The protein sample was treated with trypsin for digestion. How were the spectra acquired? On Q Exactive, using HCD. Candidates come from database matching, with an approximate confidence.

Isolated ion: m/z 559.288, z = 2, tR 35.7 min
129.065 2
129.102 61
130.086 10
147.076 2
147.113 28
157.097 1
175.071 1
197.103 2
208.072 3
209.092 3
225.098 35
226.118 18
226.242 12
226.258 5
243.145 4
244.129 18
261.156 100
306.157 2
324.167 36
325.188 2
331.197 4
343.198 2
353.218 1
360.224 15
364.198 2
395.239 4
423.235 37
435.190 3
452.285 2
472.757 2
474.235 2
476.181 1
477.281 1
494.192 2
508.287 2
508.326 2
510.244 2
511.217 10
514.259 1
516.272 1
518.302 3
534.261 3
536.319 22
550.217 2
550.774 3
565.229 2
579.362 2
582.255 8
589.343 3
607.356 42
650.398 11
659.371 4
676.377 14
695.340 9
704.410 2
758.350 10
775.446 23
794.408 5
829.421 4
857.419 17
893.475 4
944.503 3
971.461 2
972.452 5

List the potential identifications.
  SHVVLAC[Trioxidation]VNK	highly likely, 90%

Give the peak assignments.
147.113 (y1) | 261.156 (y2) | 360.224 (y3) | 511.217 (y4) | 582.255 (y5) | 695.340 (y6) | 794.408 (y7) | 893.475 (y8) | 225.098 (b2) | 324.167 (b3) | 423.235 (b4) | 536.319 (b5) | 607.356 (b6) | 758.350 (b7) | 857.419 (b8) | 971.461 (b9) | 129.102 (y1-H2O) | 130.086 (y1-NH3) | 243.145 (y2-H2O) | 244.129 (y2-NH3) | 343.198 (y3-NH3) | 494.192 (y4-NH3) | 565.229 (y5-NH3) | 306.157 (b3-H2O) | 589.343 (b6-H2O) | 197.103 (a2) | 395.239 (a4) | 508.326 (a5) | 579.362 (a6) | 829.421 (a8) | 550.774 (p-NH3(2+)) | 435.190 (int. VLAC[Trioxidation])

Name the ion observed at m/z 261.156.
The ion y2 accounts for m/z 261.156: the last 2 residues (NK), charge 1+.

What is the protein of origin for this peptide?
Proteasome subunit alpha type-1-A (PAF1, P34066), residues 42 to 51; number of other genes with the same peptide: 3.